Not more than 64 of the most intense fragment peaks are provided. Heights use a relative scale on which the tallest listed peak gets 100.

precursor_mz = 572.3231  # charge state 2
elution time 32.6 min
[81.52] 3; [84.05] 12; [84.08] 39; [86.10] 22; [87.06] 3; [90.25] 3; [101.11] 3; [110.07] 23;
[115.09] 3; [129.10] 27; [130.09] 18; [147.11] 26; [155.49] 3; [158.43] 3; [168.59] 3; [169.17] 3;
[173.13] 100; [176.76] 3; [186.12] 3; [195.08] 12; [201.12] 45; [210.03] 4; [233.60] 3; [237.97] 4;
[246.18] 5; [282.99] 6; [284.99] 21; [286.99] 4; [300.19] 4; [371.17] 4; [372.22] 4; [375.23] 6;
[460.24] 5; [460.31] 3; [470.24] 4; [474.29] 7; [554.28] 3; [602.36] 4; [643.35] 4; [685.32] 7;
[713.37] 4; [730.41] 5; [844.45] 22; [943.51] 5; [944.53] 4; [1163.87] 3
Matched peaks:
147.11,y1 +K
246.18,y2 +V
375.23,y3 +E
474.29,y4 +V
602.36,y5 +Q
730.41,y6 +Q
844.45,y7 +N
943.51,y8 +V
201.12,b2 +SL
300.19,b3 +V
129.10,y1-H2O
130.09,y1-NH3
713.37,y6-NH3
173.13,a2
371.17,internal NQQ
470.24,internal VNQQ
84.05,Imm-E-H2O
84.08,Imm-K-NH3
86.10,Imm-L/I
87.06,Imm-N
101.11,Imm-K
Assignment: SLVNQQVEVK
Confidence: high
Modifications: none | Molecular formula: C49H86N14O17 | Precursor error: +1.8 ppm | Bond coverage: 8 of 9 | Observed mass: 1142.632 Da | Specificity: one end was not made by the enzyme | Residues whose order the peaks leave open: S1-L2

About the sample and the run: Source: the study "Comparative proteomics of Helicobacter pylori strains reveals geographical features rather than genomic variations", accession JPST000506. Sample details: organism: Helicobacter pylori. Cleaved with trypsin.